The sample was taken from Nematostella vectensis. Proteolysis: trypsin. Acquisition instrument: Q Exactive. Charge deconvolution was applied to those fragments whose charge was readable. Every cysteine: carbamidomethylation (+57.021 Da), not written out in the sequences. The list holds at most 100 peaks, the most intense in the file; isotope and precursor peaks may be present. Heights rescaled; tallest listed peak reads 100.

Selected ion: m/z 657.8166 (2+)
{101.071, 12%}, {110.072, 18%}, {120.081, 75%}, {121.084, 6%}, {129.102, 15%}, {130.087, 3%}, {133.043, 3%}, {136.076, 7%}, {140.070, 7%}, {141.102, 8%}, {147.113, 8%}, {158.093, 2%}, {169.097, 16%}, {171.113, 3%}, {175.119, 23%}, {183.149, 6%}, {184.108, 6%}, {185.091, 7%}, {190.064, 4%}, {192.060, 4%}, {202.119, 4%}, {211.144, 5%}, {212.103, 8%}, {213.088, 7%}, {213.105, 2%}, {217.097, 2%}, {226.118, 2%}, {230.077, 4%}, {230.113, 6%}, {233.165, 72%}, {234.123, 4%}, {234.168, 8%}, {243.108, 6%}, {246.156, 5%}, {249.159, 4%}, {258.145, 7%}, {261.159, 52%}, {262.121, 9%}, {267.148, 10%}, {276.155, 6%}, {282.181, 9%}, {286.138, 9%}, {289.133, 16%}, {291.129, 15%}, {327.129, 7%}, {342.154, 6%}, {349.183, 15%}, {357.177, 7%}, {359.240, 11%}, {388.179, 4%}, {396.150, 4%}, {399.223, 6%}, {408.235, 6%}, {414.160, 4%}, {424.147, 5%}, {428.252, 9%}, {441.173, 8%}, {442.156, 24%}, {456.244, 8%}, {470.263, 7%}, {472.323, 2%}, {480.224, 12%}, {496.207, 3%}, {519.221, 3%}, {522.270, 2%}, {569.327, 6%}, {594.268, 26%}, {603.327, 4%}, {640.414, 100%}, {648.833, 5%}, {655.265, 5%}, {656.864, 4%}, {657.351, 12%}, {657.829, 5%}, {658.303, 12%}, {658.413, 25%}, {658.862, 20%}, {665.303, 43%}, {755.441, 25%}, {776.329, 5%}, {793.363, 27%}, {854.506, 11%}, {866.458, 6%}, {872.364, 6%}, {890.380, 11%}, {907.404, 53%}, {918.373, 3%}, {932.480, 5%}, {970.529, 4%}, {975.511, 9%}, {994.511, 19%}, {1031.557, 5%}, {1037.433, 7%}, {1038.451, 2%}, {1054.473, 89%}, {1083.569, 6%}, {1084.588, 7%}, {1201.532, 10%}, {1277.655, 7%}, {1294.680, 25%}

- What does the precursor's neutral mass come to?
  Result 1313.619 Da; calc: (m/z − 1.00728) × 2.

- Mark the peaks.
  175.119 y1 +R
349.183 y3 +SS
480.224 y4 +M
594.268 y5 +N
665.303 y6 +A
793.363 y7 +Q
907.404 y8 +N
1054.473 y9 +F
1201.532 y10 +F
261.159 b2 +IF
522.270 b4 +FN
158.093 y1-NH3
776.329 y7-NH3
388.179 y7-H2O++
890.380 y8-NH3
519.221 y9-NH3++
233.165 a2
243.108 internal NQ
101.071 immonium Q
120.081 immonium F
121.084 immonium F 13C
234.168 a2 13C

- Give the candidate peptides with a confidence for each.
    IFFNQANMSSR (99%)

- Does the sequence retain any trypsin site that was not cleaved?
  None.

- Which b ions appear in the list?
  b2 and b4.

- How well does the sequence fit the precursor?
  Calculated m/z: 657.8166; error: 0.0 ppm.